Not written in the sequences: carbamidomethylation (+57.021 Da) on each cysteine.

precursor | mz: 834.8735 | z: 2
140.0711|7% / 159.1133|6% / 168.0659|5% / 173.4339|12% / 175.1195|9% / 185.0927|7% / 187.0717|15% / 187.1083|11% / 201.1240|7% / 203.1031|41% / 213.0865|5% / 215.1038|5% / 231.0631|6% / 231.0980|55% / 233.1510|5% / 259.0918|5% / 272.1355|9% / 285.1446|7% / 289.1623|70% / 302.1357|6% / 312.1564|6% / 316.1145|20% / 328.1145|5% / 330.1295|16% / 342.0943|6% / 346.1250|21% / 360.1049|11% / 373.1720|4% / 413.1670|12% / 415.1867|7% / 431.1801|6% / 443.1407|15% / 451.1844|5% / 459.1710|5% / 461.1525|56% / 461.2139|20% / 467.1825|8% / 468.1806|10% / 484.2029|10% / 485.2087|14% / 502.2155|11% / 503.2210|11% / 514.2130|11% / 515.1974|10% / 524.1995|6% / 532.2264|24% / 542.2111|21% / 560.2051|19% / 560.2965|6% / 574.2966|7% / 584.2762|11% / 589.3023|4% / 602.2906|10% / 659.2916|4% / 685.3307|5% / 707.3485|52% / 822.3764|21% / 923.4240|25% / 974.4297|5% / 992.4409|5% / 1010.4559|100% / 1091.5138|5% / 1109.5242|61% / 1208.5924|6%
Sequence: TEDDVVSTDFVGDNR
P(correct): 0.99
Modified residues: none
Intensity explained: 68%
Neutral mass: 1667.732 Da
Residues whose order the peaks leave open: T1-E2, F10-V11, G12-D13
What each peak is: int VS-CO = 159.1133; y1 = 175.1195; int VS = 187.1083; a2 = 203.1031; b2-H2O = 213.0865; int DV = 215.1038; int DD = 231.0631; b2 = 231.0980; y2-NH3 = 272.1355; y2 = 289.1623; b3-H2O = 328.1145; int DDV = 330.1295; int EDD-H2O = 342.0943; b3 = 346.1250; int EDD = 360.1049; b4-H2O = 443.1407; int STDF = 451.1844; int EDDV = 459.1710; b4 = 461.1525; y4 = 461.2139; b5-H2O = 542.2111; b6 = 659.2916; y6 = 707.3485; y7 = 822.3764; y8 = 923.4240; y9-H2O = 992.4409; y9 = 1010.4559; y10-H2O = 1091.5138; y10 = 1109.5242; y11 = 1208.5924

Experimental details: The origin of the sample is Arabidopsis thaliana. Experimental condition: strain: T87 cell line; material: cultured cells; genotype: stably expressing 3xFLAG-10xHis-NRPE1 and GFP; extract: anti-FLAG affinity purified Pol V complex; medium: JPL3 medium. Cleaved with trypsin. Spectra were acquired by HCD fragmentation; the instrument was Q Exactive.